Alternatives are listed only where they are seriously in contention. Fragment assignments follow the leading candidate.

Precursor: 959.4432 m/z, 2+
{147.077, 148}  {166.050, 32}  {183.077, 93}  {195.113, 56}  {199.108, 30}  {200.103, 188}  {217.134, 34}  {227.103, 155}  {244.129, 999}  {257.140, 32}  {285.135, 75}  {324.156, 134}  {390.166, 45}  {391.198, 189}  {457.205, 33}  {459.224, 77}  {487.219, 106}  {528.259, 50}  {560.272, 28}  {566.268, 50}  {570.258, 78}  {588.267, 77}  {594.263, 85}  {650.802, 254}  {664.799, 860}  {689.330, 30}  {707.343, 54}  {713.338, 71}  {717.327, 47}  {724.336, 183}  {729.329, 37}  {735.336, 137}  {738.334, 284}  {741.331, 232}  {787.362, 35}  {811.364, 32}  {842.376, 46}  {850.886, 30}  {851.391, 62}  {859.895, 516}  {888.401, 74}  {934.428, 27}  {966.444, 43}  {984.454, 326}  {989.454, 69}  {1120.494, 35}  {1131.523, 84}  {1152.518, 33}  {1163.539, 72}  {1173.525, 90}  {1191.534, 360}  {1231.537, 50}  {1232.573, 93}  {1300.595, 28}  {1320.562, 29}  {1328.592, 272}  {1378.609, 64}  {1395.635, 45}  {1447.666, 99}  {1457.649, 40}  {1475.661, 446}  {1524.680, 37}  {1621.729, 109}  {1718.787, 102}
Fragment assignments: 147.08 y1; 183.08 b2-NH3; 195.11 internal PP; 200.10 b2; 227.10 y2-NH3; 244.13 y2; 257.14 internal HF-CO; 285.14 internal HF; 324.16 internal PPE; 390.17 internal PEY; 391.20 y3; 457.21 internal PSGSGA; 487.22 internal PPEY; 528.26 y4; 566.27 y11++; 588.27 internal PPEYT; 735.34 internal PPEYTF; 787.36 b7; 811.36 y15++; 850.89 y16-H2O++; 859.90 y16++; 934.43 b8; 966.44 y10-H2O; 984.45 y10; 1131.52 y11; 1232.57 y12; 1378.61 y13-NH3; 1395.64 y13; 1524.68 y14; 1621.73 y15; 1718.79 y16
Matches:
* AQPPEYTFPSGSGAHFPQ | 0.98
Chemical formula: C88H120N22O27 | Theoretical neutral mass: 1916.8693 Da | Matched intensity: 49% | Backbone bonds with an ion: 11 of 17 | Species: Mus musculus | Precursor neutral mass: 1916.872 Da

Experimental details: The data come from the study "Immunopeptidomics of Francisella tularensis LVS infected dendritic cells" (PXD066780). Digestion enzyme: none used. Instrument = Q Exactive.